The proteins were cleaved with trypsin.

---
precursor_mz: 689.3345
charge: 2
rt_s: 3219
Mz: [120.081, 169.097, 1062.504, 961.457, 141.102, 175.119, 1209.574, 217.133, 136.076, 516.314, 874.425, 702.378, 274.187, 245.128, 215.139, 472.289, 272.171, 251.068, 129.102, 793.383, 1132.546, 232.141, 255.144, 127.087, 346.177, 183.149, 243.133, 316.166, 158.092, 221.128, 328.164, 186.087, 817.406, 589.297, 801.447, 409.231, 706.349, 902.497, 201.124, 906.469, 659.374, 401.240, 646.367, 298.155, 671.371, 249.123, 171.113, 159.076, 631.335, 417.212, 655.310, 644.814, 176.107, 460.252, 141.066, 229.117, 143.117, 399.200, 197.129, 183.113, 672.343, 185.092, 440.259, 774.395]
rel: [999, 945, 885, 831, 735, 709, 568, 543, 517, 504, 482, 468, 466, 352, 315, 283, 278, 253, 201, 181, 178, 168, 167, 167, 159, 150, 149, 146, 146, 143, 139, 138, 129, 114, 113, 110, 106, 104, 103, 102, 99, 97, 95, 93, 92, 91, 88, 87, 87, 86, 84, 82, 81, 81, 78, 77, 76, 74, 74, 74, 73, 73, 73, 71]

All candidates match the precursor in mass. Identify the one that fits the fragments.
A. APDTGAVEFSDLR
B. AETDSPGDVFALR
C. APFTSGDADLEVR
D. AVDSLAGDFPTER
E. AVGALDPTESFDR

APFTSGDADLEVR, candidate C.

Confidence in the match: very strong, 99%
Matched peaks: 120.081 imm. F | 141.102 a2 | 158.092 y1-NH3 | 169.097 b2 | 175.119 y1 | 201.124 int. DL-CO | 215.139 int. LE-CO | 217.133 int. PF-CO | 221.128 int. FT-CO | 229.117 int. DL | 243.133 int. LE | 245.128 int. PF | 249.123 int. FT | 274.187 y2 | 298.155 b3-H2O | 316.166 b3 | 328.164 int. PFT-H2O | 346.177 int. PFT | 399.200 b4-H2O | 417.212 b4 | 516.314 y4 | 631.335 y5 | 644.814 y12-H2O(2+) | 702.378 y6 | 817.406 y7 | 874.425 y8 | 961.457 y9 | 1062.504 y10 | 1209.574 y11